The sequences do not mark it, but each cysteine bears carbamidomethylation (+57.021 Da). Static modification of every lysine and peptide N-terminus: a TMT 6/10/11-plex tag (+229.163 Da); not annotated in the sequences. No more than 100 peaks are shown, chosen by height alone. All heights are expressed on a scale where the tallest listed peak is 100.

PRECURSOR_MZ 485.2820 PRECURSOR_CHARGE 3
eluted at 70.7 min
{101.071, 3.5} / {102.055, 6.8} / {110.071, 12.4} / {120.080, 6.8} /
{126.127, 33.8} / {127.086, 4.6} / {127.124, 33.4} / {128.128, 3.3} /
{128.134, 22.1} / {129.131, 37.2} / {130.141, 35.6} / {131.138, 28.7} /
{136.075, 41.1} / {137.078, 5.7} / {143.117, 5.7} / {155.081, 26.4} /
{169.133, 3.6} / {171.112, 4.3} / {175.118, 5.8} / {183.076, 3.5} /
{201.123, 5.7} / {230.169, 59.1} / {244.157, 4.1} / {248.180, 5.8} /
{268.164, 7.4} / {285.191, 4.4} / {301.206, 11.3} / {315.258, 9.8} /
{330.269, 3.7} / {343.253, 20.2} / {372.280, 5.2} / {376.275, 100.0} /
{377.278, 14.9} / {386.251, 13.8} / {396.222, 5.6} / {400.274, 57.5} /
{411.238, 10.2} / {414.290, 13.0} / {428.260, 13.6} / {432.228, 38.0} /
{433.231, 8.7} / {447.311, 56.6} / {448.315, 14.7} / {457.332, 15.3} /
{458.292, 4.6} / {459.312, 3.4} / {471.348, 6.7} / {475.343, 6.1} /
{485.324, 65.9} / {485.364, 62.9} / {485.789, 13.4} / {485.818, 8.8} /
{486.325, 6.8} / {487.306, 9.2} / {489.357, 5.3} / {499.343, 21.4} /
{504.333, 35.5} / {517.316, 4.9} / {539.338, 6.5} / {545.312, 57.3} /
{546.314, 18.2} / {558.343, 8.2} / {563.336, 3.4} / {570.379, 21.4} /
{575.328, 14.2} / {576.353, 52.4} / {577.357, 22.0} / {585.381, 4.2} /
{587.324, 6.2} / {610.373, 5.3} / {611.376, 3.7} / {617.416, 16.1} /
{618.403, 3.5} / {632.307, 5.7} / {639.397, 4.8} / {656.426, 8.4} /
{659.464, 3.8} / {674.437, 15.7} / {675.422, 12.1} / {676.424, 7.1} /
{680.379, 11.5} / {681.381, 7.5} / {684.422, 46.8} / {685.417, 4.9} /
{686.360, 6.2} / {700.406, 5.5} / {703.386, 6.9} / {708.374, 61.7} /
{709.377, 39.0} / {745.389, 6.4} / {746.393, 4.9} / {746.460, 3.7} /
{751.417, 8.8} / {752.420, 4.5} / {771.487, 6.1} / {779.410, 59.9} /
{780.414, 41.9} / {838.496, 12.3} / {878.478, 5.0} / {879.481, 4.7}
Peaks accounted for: E immonium (102.055); reporter ion (126.127); reporter ion (127.124); reporter ion (128.128); reporter ion (128.134); reporter ion (129.131); reporter ion (130.141); reporter ion (131.138); Y immonium (136.075); Y immonium M+1 (137.078); internal-AV-28 (143.117); internal-AV (171.112); tag ion (230.169); y1 (376.275); y1 M+1 (377.278); b2 (432.228); b2 M+1 (433.231); y2 (447.311); y2 M+1 (448.315); a3 (517.316); b3 (545.312); b3 M+1 (546.314); y3-18 (558.343); y3 (576.353); y3 M+1 (577.357); y4 (675.422); y4 M+1 (676.424); a4 (680.379); a4 M+1 (681.381); b4 (708.374); b4 M+1 (709.377); y5 (746.460); a5 (751.417); a5 M+1 (752.420); b5 (779.410); b5 M+1 (780.414); b6 (878.478); b6 M+1 (879.481)
Leading candidate: SDLYAVEAK (confidence 99%)
PTMs: only the fixed ones
Molecular formula: C60[13C]8H110N12[15N]2O20
Calculated monoisotopic mass: 1452.8230 Da
Error: +0.8 ppm
Share of listed intensity explained: 57%
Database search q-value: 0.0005
Precursor neutral mass: 1452.824 Da
Order not fixed by the main ion series: S1-D2

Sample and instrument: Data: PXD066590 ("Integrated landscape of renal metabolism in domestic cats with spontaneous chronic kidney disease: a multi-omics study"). Biological source: Felis catus. The sample: material: kidney cortex. Proteins were cut into peptides with trypsin. Measured on Orbitrap Fusion Lumos.